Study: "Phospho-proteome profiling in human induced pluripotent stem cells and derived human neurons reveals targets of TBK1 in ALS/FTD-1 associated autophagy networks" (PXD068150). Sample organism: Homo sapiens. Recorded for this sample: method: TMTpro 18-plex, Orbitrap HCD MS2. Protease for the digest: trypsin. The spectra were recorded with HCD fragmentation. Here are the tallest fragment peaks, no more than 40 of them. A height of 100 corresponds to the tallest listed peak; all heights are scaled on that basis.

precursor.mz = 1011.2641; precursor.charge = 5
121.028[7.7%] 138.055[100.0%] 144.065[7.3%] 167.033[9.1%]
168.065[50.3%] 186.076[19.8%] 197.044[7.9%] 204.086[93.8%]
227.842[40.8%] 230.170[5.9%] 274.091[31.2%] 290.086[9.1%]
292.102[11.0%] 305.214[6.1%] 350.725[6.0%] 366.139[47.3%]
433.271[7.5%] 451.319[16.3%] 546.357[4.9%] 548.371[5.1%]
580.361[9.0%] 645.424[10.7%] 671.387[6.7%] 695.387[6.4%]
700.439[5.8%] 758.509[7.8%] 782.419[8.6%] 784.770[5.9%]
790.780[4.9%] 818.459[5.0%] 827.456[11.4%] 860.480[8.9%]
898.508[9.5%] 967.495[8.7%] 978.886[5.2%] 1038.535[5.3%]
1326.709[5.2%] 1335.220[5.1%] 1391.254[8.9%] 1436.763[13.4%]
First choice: (tmtpro)-QLVLN(HexNAc4Hex6NeuAc1NeuGc1)LTGNTLC(cam)AGGASDEK(tmtpro) [good]
Modifications: a TMTpro tag on the N-terminus, an N-glycan of composition HexNAc4Hex6NeuAc1NeuGc1 on N5, carbamidomethylation on C12 and a TMTpro tag on K20; Elemental formula: C191[13C]14H341N33[15N]4O105S; Monoisotopic mass: 5051.2553 Da; Mass error: +5.7 ppm; Bonds covered: 10 of 19; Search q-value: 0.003; Protein match: Podocalyxin (PODXL, O00592); Species: Homo sapiens
Labelled peaks:
121.028[7.7%][?] 138.055[100.0%][HexNAc fragment] 144.065[7.3%][HexNAc fragment] 167.033[9.1%][?]
168.065[50.3%][HexNAc-2H2O] 186.076[19.8%][HexNAc-H2O] 197.044[7.9%][?] 204.086[93.8%][HexNAc]
227.842[40.8%][?] 230.170[5.9%][?] 274.091[31.2%][NeuAc-H2O] 290.086[9.1%][NeuGc-H2O]
292.102[11.0%][NeuAc] 305.214[6.1%][tag ion] 350.725[6.0%][?] 366.139[47.3%][HexHexNAc]
433.271[7.5%][b1] 451.319[16.3%][y1] 546.357[4.9%][b2] 548.371[5.1%][?]
580.361[9.0%][y2] 645.424[10.7%][b3] 671.387[6.7%][?] 695.387[6.4%][y3]
700.439[5.8%][?] 758.509[7.8%][b4] 782.419[8.6%][y4] 784.770[5.9%][?]
790.780[4.9%][?] 818.459[5.0%][?] 827.456[11.4%][?] 860.480[8.9%][?]
898.508[9.5%][?] 967.495[8.7%][y7] 978.886[5.2%][?] 1038.535[5.3%][y8]
1326.709[5.2%][?] 1335.220[5.1%][Y0^2] 1391.254[8.9%][?] 1436.763[13.4%][Y1^2]